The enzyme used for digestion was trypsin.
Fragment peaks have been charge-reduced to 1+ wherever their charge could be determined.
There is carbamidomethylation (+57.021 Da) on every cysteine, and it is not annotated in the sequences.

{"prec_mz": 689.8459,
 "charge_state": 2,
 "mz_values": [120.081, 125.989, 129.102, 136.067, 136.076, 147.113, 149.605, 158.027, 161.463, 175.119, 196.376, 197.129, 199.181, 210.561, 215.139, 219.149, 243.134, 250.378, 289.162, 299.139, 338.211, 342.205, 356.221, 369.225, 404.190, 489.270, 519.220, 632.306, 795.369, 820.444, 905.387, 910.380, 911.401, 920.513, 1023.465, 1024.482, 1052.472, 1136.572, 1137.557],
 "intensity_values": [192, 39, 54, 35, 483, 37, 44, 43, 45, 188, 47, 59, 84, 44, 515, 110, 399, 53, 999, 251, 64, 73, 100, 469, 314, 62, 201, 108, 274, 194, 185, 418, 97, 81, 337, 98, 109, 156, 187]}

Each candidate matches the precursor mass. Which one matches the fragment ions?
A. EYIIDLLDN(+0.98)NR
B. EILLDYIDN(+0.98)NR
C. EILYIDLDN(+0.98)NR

Option B. Matched b and y ions by option: 5 for A, 11 for B and 9 for C.

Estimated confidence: highly likely
Assignments: imm Y = 136.076, y1 = 175.119, a2 = 215.139, b2 = 243.134, y2 = 289.162, b3-H2O = 338.211, internal-LLD = 342.205, b3 = 356.221, y3 = 404.190, y4 = 519.220, y5 = 632.306, y6 = 795.369, y7 = 910.380, y8 = 1023.465, y9 = 1136.572